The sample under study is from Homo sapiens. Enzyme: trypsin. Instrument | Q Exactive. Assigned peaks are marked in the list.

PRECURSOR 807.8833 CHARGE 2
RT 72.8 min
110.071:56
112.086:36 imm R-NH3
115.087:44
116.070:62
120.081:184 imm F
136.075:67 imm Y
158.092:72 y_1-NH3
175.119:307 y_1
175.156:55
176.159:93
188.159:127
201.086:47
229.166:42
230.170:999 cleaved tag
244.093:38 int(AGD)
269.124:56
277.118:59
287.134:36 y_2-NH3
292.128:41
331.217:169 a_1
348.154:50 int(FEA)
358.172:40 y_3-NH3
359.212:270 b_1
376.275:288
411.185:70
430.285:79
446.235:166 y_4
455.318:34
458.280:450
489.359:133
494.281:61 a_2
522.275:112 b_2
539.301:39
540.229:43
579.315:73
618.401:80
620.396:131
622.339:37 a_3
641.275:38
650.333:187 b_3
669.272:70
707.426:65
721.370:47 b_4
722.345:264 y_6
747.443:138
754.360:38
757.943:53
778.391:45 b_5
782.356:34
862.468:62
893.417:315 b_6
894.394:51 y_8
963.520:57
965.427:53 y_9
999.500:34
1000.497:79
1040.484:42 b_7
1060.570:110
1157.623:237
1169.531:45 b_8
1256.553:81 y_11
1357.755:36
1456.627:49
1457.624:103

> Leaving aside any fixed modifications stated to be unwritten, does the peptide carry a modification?
Yes, the peptide is modified: a TMT 6/10/11-plex tag on the N-terminus.

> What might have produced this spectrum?
[TMT6plex]-EYQAGDFEAAER [99%]

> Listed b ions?
b1, b2, b3, b4, b5, b6, b7 and b8.